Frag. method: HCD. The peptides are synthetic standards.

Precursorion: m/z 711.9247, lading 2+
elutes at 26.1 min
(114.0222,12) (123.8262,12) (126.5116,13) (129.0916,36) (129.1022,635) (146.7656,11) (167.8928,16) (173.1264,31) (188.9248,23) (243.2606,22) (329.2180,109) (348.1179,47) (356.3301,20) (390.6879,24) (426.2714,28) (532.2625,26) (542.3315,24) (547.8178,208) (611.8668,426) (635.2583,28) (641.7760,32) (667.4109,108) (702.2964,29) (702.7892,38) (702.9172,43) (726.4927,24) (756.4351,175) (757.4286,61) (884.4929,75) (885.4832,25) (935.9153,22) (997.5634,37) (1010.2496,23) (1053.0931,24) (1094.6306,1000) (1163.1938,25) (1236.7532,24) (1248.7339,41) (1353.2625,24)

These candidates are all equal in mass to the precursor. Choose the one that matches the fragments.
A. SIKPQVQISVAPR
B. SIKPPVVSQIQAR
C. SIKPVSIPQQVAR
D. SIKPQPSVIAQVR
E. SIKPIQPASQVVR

SIKPIQPASQVVR, listed as E.

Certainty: confident, 99%
Annotation: a2 (173.1264) | b3 (329.2180) | b4 (426.2714) | y10++ (547.8178) | y11++ (611.8668) | b6 (667.4109) | precursor-H2O++ (702.9172) | y7 (756.4351) | y8 (884.4929) | y10 (1094.6306) | b12 (1248.7339)